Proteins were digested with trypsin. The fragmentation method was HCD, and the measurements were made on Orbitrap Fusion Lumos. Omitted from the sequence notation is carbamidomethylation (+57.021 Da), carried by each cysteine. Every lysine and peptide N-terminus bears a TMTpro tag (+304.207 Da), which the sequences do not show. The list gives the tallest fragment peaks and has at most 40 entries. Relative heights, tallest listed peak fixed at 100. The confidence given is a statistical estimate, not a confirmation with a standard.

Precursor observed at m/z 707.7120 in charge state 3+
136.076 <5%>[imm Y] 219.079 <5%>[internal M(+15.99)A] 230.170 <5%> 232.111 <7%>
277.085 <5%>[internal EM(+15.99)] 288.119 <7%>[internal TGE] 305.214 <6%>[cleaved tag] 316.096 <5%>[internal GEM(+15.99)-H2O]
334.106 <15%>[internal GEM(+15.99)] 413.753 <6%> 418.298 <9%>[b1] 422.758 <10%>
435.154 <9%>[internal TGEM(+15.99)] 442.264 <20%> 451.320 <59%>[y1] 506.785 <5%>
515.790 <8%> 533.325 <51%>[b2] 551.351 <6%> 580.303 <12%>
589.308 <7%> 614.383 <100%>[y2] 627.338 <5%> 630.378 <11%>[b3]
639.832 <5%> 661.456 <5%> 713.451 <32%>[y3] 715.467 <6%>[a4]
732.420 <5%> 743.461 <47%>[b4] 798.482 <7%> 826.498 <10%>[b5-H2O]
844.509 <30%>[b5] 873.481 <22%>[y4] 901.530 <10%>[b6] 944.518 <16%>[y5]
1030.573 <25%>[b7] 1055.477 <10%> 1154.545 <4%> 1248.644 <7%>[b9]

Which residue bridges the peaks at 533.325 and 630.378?
Observed difference: 97.053. Matching residue: proline (P). Residue mass: 97.053.

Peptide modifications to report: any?
Yes. Modification entry: oxidation on M8.

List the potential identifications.
LDPLTGEM(+15.99)ACVYK
Certainty: confident

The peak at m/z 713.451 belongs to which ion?
Peak at m/z 713.451, assigned y3: the last 3 residues (VYK), charge 1+.

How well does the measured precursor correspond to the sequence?
That is an error of -0.1 ppm, since the calculated m/z is 707.7120.

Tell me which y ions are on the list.
y1, y2, y3, y4 and y5.

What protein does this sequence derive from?
Oxysterol-binding protein 2 (OSBP2, Q969R2), residues 885 to 897.